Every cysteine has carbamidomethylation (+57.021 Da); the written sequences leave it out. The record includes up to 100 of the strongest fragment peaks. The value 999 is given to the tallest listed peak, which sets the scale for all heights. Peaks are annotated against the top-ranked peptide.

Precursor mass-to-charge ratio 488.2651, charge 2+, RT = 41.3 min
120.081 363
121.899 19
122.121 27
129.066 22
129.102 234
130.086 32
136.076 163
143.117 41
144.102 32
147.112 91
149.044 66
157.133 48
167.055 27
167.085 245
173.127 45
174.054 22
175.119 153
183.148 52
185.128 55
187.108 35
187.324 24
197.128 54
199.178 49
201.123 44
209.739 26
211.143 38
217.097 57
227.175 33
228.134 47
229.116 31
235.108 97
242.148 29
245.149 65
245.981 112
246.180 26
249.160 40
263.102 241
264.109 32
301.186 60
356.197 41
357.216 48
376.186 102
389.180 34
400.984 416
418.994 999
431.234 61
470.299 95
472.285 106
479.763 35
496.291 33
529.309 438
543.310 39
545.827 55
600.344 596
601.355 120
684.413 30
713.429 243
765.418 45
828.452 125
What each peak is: 175.119 = y1; 472.285 = y4; 529.309 = y5; 600.344 = y6; 713.429 = y7; 357.216 = y7^2; 828.452 = y8; 263.102 = b2; 376.186 = b3; 228.134 = y4-17^2; 235.108 = a2; 242.148 = internal IAG; 120.081 = immonium F
Suggested sequence: FDIAGPSIR (99%)
PTMs: none; Elemental formula: C44H70N12O13; Monoisotopic mass: 974.5185 Da; Bonds covered: 6 of 8; From protein: Non-selective voltage-gated ion channel VDAC1 (VDAC1, P21796); Location: 131-139; Organism: Homo sapiens; Neutral mass: 974.516 Da

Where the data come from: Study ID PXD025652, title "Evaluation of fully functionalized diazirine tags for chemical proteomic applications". Organism(s): Homo sapiens. The digest was prepared with trypsin. The fragmentation method was HCD, and the measurements were made on Orbitrap Fusion Lumos.